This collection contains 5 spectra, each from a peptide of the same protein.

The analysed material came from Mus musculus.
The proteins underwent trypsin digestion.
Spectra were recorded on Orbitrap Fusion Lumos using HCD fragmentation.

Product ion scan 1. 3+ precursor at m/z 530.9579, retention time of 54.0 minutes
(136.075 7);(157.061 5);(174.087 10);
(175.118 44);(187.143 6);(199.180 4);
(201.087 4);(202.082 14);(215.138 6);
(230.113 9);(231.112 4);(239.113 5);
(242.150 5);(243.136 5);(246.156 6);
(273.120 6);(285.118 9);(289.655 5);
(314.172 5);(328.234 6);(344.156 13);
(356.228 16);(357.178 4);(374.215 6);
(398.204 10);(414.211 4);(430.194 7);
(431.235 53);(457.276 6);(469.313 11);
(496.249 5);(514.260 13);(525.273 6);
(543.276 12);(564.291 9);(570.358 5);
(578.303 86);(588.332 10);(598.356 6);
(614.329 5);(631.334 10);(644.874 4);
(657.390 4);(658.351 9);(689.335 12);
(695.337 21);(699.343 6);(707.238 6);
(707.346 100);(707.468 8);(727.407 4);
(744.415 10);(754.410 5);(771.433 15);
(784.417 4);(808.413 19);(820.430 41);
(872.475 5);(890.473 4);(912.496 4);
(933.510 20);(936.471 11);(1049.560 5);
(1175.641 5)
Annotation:
175.118,y1
246.156,y2
374.215,y3
431.235,y4
578.303,y5
289.655,y5^2
707.346,y6
820.430,y7
933.510,y8
1175.641,y9
588.332,y9^2
644.874,y10^2
202.082,b2
658.351,b5
771.433,b6
414.211,y4-NH3
689.335,y6-H2O
285.118,b3-H2O
398.204,b4-H2O
754.410,b6-NH3
174.087,a2
187.143,TI-CO internal
215.138,TI internal
243.136,IE internal
328.234,IK[GG]-CO internal
356.228,IK[GG] internal
457.276,TIK[GG] internal
469.313,IK[GG]I internal
570.358,TIK[GG]I internal
598.356,K[GG]IIE internal
ID: NSTIK[GG]IIEFGQAR - 0.99

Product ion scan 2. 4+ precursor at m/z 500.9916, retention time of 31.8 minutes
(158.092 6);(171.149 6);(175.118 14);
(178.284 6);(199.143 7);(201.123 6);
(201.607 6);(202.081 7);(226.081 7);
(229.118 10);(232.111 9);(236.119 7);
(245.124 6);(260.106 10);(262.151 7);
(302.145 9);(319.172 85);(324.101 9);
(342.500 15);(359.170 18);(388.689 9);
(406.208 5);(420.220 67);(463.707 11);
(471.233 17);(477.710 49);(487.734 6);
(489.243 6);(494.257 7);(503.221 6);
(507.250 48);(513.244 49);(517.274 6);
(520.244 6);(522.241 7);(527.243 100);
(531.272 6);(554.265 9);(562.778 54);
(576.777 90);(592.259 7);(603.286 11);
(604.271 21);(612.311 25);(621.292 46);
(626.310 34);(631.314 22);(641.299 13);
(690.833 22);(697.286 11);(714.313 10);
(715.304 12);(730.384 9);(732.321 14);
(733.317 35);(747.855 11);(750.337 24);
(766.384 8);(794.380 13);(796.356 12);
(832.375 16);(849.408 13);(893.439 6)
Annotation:
175.118,y1
262.151,y2
319.172,y3
420.220,y4
507.250,y5
621.292,y6
750.337,y7
849.408,y8
359.170,b3
503.221,b5
631.314,b6
794.380,b7
477.710,b8^2
527.243,b9^2
576.777,b10^2
626.310,b11^2
690.833,b12^2
747.855,b13^2
158.092,y1-NH3
245.124,y2-NH3
302.145,y3-NH3
201.607,y4-H2O^2
489.243,y5-H2O
603.286,y6-H2O
604.271,y6-NH3
732.321,y7-H2O
733.317,y7-NH3
832.375,y8-NH3
388.689,b7-H2O^2
766.384,a7
171.149,VV-CO internal
199.143,VV internal
201.123,VE-CO internal
202.081,NS internal
229.118,VE internal
232.111,C[Carbamidomethyl]V-CO internal
260.106,C[Carbamidomethyl]V internal
324.101,YC[Carbamidomethyl] internal
522.241,YC[Carbamidomethyl]VV internal
ID: RSDSGKYC[Carbamidomethyl]VVVENSTGSR - 0.99

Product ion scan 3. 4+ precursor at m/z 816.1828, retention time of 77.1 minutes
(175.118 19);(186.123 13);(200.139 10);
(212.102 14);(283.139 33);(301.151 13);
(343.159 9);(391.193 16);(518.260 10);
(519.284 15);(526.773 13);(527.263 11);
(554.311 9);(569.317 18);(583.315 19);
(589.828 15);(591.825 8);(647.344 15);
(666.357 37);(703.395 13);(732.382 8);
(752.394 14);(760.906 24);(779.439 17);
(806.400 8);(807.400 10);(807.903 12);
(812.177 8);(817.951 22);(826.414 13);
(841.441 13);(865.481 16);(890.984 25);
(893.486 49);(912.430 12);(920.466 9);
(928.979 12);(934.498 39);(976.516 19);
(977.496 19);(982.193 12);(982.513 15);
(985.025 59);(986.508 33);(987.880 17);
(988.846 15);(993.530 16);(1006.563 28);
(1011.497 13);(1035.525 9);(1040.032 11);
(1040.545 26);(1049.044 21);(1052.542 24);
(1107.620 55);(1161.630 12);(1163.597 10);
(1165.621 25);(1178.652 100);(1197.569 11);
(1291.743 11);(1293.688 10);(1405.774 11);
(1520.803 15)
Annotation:
175.118,y1
391.193,y3
519.284,y4
666.357,y5
779.439,y6
893.486,y7
1006.563,y8
1107.620,y9
554.311,y9^2
1178.652,y10
589.828,y10^2
1291.743,y11
1405.774,y12
703.395,y12^2
1520.803,y13
760.906,y13^2
890.984,y15^2
934.498,y16^2
985.025,y17^2
1049.044,y18^2
301.151,b3
841.441,b8
1052.542,b10
526.773,b10^2
1165.621,b11
583.315,b11^2
1293.688,b12
647.344,b12^2
928.979,b17^2
1161.630,y10-NH3
752.394,y13-NH3^2
976.516,y17-NH3^2
1040.032,y18-H2O^2
1040.545,y18-NH3^2
283.139,b3-H2O
1035.525,b10-NH3
518.260,b10-NH3^2
732.382,b14-H2O^2
806.400,b15-NH3^2
186.123,GK internal
212.102,PN internal
343.159,LDN internal
ID: DGKPLKDSPNIQTSFLDNIATLNIFKTDR - 0.99

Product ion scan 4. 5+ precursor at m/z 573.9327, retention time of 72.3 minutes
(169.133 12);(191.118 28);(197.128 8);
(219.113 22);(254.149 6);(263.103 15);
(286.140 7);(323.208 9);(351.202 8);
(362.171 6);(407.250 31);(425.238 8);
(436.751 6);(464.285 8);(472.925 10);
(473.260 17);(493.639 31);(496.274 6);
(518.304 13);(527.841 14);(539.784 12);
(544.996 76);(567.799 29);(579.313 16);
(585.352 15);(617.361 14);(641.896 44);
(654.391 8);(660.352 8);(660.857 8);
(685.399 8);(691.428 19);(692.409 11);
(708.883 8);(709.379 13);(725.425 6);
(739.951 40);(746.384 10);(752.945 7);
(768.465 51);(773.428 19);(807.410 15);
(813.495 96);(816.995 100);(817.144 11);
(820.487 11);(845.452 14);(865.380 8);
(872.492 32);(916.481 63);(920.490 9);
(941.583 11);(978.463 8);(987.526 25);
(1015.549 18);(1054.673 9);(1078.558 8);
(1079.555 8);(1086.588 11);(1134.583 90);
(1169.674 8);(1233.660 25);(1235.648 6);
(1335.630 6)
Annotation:
518.304,y4
813.495,y7
407.250,y7^2
941.583,y8
1054.673,y9
527.841,y9^2
585.352,y10^2
641.896,y11^2
691.428,y12^2
739.951,y13^2
493.639,y13^3
768.465,y14^2
816.995,y15^2
544.996,y15^3
219.113,b2
773.428,b7
872.492,b8
436.751,b8^2
1134.583,b10
567.799,b10^2
1233.660,b11
191.118,a2
169.133,VP-CO internal
197.128,VP internal
254.149,VPG internal
263.103,FD internal
351.202,VPGP internal
362.171,VFD internal
425.238,PVLD internal
464.285,PGPVL internal
579.313,PGPVLD internal
ID: FAAVRVEVFDVPGPVLDLKPVVTNRK - 0.99
Looks chimeric with: VADALANAAGHLDDLPGALSALSDLHAHK, charge 5, m/z 573.50; its peaks: b3 286.140, y7 807.410, y8 920.490, y10 1078.558

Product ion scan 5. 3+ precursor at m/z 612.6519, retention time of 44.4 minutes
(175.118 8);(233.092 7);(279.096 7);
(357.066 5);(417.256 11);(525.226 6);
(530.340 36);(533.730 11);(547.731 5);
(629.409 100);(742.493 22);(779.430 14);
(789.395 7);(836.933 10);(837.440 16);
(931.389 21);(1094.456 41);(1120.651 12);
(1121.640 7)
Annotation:
175.118,y1
417.256,y2
530.340,y3
629.409,y4
742.493,y5
1120.651,y8
779.430,y13^2
836.933,y14^2
279.096,b2
931.389,b9
1094.456,b10
547.731,b10^2
837.440,y14^2 iso1
ID: YDGGSHVTNYIVLK[GG]R - 0.99

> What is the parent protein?
Titin (Ttn, A2ASS6).